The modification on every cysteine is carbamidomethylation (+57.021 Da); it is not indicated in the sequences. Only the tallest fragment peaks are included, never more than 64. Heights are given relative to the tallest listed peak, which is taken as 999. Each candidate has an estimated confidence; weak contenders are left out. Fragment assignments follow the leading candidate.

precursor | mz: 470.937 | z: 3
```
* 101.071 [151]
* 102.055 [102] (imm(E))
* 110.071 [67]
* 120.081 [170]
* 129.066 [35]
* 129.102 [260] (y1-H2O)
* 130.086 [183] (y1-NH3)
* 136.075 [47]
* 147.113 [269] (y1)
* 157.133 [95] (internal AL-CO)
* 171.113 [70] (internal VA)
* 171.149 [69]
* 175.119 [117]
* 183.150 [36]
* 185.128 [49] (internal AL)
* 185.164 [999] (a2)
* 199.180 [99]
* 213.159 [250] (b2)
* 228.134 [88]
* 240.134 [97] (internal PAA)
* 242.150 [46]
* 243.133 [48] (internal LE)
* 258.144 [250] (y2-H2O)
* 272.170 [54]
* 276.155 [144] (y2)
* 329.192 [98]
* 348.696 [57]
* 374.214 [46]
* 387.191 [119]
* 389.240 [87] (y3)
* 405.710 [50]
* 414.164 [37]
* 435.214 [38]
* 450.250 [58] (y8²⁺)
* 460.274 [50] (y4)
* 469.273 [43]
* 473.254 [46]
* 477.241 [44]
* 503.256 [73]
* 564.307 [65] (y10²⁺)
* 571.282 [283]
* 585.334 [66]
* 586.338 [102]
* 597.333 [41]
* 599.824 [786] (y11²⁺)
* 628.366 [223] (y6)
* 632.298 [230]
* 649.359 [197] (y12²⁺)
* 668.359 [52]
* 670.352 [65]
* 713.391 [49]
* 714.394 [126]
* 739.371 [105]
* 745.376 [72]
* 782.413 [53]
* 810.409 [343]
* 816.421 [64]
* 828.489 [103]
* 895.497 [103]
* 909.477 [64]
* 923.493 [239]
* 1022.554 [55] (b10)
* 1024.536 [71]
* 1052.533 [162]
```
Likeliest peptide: LVALDRDPAALEK
Reliability: 99%
Calculated monoisotopic mass: 1409.7878 Da
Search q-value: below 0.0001
Protein match: Ribosomal RNA small subunit methyltransferase H (rsmH, A0A9R0UBN4)
Protein positions: 52-64
Species: Amycolatopsis mediterranei

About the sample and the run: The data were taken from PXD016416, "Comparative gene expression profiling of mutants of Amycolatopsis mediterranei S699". Sample from Amycolatopsis mediterranei S699. Sample conditions: material: cells. The protein sample was treated with trypsin for digestion. Spectrometer: Q Exactive.